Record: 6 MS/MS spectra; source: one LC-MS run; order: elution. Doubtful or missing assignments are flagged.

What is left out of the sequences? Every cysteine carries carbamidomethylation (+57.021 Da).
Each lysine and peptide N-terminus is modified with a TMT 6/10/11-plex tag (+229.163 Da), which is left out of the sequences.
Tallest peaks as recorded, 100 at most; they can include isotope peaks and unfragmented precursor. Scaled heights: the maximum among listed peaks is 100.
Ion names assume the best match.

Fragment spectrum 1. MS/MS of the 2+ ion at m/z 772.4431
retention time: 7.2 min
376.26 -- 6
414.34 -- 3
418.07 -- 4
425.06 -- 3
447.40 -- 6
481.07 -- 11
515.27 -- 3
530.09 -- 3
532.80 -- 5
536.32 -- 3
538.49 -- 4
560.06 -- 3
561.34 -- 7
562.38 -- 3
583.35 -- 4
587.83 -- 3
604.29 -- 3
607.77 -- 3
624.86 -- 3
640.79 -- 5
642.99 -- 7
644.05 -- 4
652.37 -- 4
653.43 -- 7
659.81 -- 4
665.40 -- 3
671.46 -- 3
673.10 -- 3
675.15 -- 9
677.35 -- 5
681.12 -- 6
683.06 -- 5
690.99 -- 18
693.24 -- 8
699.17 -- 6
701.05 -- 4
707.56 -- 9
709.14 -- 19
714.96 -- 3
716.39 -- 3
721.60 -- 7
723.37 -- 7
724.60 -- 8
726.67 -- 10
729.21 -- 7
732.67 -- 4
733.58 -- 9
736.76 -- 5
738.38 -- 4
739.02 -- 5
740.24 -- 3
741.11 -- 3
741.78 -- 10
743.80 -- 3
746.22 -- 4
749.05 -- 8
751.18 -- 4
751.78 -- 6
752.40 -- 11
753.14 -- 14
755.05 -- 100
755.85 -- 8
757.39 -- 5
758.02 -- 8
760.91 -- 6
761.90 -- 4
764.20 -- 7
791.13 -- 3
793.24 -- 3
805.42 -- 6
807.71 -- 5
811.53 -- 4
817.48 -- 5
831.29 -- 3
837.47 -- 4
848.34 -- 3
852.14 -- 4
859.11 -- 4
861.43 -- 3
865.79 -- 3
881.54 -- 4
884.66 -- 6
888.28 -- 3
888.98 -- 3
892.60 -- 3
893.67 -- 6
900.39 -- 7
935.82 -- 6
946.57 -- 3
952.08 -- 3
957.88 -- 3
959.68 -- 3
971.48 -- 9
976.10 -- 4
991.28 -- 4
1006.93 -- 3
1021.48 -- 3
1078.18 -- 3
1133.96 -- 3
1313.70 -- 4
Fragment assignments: no ion series assigned
Call: not identified
Neutral mass: 1542.872 Da

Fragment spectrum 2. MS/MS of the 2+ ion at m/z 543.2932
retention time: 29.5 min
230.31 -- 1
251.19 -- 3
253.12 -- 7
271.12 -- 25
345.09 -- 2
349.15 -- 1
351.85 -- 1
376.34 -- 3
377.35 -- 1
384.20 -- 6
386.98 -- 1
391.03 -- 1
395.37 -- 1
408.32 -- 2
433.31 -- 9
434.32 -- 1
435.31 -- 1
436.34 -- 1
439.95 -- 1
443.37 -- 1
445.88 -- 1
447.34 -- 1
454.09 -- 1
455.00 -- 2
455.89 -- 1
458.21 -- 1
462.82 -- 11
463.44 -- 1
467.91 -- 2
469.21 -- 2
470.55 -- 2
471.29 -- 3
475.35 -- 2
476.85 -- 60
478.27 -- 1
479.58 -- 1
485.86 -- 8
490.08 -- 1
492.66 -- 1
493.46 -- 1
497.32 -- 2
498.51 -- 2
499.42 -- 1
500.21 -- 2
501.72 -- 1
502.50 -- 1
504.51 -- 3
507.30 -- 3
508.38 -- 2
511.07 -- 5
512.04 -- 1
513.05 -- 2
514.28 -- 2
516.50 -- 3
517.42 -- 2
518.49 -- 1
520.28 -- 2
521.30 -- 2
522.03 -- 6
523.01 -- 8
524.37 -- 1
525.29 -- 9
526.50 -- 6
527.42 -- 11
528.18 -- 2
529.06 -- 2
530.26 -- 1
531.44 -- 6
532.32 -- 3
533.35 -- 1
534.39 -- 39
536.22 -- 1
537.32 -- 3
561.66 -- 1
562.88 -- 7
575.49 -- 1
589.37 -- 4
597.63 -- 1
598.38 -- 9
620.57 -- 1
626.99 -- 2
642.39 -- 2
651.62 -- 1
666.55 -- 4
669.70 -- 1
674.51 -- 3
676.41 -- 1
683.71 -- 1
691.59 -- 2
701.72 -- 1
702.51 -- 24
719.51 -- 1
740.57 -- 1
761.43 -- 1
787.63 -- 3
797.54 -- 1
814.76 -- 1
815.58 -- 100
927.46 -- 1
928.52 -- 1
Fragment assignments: no ion series assigned
Call: no peptide assigned
Neutral mass: 1084.572 Da

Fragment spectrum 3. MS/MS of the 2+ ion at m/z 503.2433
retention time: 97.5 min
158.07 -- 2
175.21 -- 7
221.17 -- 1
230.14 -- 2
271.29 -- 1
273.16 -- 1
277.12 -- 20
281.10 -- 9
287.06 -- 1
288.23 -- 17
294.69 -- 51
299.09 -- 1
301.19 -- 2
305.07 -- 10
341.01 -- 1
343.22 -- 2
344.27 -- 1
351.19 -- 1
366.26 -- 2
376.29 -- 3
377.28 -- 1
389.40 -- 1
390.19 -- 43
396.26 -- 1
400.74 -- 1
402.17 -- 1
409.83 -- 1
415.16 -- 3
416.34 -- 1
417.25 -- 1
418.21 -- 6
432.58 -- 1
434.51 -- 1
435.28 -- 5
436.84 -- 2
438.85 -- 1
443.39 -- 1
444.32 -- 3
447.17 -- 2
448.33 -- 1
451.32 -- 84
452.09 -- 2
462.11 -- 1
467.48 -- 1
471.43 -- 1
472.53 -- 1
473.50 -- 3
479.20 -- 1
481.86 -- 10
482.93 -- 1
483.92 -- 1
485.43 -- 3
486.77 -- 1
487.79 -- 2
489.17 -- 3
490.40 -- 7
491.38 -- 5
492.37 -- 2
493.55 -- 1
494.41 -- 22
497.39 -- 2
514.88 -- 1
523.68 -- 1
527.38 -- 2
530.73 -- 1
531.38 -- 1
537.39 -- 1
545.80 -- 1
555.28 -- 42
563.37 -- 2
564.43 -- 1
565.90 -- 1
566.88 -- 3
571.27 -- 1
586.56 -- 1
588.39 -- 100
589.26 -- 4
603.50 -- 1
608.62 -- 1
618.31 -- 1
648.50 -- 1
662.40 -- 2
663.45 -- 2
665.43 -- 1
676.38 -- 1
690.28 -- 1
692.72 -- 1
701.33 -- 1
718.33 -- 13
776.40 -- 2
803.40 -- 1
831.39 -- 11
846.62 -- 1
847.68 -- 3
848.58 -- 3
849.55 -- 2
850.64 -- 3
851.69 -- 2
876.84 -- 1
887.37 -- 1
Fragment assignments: no ion series assigned
Call: no confident match
Neutral mass: 1004.472 Da

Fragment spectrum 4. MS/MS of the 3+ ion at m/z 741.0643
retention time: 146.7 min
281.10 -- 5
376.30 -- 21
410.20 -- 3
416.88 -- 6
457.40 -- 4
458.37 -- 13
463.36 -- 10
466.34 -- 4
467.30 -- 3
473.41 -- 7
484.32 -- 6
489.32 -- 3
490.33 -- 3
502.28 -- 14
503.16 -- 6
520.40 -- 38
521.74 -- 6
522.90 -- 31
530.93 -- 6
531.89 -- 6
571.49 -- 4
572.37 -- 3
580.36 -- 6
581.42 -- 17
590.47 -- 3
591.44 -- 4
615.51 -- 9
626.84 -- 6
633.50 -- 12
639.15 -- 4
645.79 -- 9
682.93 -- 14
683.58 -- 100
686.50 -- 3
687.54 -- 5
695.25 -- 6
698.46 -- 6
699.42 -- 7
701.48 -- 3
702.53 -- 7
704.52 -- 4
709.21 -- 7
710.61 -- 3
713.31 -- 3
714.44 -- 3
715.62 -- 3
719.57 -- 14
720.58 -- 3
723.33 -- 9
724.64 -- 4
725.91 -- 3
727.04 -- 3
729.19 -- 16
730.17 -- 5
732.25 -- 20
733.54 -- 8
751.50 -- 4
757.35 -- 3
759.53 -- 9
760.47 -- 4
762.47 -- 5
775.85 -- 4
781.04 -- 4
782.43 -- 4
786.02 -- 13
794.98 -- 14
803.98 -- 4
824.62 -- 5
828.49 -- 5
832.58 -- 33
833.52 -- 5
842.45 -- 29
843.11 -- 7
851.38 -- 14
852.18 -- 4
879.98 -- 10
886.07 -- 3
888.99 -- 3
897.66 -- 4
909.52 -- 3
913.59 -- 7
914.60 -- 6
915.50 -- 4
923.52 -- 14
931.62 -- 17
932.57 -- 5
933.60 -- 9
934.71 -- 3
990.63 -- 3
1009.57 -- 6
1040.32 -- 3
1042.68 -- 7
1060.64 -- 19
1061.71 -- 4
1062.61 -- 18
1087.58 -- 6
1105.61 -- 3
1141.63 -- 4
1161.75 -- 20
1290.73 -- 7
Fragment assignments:
376.30 → y1
490.33 → b2
615.51 → y3-H2O
633.50 → y3
645.79 → y8²⁺ or b9²⁺
786.02 → b11-H2O²⁺
794.98 → b11²⁺
Call: M[Oxidation]LGQQEM[Oxidation]LPLWQEK
Conf.: long shot
Neutral mass: 2220.171 Da

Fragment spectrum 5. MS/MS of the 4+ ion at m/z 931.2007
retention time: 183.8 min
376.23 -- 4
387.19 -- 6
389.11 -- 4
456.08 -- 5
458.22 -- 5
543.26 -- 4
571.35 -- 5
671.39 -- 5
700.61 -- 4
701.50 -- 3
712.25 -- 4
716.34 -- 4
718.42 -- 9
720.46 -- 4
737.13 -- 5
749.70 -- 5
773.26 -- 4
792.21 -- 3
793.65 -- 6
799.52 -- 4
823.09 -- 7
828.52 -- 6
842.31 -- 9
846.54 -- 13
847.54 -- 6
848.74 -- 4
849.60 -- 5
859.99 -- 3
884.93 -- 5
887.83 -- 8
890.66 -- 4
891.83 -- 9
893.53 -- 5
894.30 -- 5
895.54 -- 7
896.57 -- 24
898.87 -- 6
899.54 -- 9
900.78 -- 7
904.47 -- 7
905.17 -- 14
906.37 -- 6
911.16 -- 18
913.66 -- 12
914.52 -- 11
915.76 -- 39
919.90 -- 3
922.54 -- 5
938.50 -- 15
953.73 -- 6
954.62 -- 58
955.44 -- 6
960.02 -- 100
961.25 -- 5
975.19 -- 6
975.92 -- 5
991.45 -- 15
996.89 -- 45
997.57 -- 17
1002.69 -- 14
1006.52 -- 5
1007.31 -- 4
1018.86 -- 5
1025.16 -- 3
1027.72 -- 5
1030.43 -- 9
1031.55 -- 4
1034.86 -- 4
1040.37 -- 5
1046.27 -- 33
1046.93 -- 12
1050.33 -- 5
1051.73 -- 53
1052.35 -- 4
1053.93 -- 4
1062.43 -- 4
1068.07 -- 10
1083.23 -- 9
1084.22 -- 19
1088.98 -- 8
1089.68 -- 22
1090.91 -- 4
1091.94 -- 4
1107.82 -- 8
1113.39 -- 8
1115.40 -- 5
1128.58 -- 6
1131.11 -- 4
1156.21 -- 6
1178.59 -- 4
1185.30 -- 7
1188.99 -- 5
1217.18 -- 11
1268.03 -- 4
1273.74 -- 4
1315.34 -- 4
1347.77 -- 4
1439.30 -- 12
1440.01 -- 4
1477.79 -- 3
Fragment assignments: no ion series assigned
Call: unidentified
Neutral mass: 3720.774 Da

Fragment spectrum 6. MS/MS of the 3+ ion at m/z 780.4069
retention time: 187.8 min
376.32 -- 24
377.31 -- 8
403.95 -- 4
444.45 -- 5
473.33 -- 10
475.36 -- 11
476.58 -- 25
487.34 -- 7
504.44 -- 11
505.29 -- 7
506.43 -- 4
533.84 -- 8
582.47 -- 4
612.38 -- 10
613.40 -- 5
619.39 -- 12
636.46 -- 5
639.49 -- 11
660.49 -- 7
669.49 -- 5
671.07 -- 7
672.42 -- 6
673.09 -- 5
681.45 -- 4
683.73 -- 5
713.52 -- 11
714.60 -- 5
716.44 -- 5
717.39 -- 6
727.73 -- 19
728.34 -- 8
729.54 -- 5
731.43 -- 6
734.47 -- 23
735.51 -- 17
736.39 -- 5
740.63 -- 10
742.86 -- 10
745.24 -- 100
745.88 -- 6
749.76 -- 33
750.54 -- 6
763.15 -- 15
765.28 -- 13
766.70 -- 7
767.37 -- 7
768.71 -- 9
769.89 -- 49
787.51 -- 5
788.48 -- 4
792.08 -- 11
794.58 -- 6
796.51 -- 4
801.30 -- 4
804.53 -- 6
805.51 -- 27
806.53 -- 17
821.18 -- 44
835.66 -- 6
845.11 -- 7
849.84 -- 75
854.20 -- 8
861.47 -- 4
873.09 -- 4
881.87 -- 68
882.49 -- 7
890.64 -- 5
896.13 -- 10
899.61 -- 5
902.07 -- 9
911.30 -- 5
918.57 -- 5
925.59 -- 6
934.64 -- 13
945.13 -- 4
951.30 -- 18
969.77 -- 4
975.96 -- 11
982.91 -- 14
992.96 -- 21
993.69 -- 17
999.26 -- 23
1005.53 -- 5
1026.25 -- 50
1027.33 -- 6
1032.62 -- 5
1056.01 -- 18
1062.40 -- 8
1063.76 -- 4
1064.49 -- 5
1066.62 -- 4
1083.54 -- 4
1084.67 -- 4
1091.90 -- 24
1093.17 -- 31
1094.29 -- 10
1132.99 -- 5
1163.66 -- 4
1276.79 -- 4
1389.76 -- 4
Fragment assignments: no ion series assigned
Call: none found
Neutral mass: 2338.199 Da

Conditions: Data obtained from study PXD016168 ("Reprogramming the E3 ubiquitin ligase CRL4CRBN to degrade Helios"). Sample from Homo sapiens. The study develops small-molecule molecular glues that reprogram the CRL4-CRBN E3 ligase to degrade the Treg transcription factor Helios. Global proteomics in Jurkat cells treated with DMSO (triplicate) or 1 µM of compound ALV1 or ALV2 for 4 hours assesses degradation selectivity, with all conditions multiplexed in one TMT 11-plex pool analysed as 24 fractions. Sample conditions: run type: fraction series; strain: Jurkat; material: cells; health: T-cell acute lymphoblastic leukemia cell line; time: 4 hours; tmt channels: vehicle (DMSO) x3, ALV1 1 µM, ALV2 1 µM; fraction: 16. The proteins underwent trypsin digestion. Fragment spectra were generated by CID and measured on Orbitrap Fusion Lumos. Low-resolution MS/MS; allow 0.5 m/z on fragment masses.